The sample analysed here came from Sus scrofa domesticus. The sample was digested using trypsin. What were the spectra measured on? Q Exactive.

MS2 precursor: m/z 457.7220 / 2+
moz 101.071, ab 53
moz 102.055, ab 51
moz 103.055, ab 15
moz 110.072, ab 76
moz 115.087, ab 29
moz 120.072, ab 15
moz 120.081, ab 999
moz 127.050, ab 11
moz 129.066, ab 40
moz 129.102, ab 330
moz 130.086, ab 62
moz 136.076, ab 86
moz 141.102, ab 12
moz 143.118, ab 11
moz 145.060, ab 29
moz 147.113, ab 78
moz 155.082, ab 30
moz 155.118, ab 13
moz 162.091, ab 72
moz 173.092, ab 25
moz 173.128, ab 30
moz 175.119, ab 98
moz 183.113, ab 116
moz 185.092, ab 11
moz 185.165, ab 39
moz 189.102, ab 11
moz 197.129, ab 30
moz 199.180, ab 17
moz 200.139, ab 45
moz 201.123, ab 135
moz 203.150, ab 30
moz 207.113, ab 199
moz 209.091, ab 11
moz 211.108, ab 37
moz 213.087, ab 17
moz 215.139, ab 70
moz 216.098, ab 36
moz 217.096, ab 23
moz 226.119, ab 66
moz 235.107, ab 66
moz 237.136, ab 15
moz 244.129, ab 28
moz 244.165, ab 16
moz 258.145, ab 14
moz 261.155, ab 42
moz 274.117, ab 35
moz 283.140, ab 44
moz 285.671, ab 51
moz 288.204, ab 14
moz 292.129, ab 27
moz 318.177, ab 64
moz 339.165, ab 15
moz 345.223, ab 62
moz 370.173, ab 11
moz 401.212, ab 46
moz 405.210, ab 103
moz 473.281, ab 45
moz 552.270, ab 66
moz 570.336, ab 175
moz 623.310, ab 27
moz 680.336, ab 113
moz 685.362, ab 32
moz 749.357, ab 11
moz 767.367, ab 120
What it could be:
#1 FSGAFSGNK (medium)
Measured neutral mass: 913.429 Da
Fragment annotation: int. GA-CO 101.071, immonium F 120.081, int. SG-H2O 127.050, int. GA 129.066, y1-H2O 129.102, y1-NH3 130.086, int. SG 145.060, y1 147.113, a2 207.113, int. SGA 216.098, b2-H2O 217.096, b2 235.107, y2-NH3 244.129, y2 261.155, b3-H2O 274.117, b3 292.129, y3 318.177, y4 405.210, y5 552.270, y6 623.310, y7 680.336, y8-H2O 749.357, y8 767.367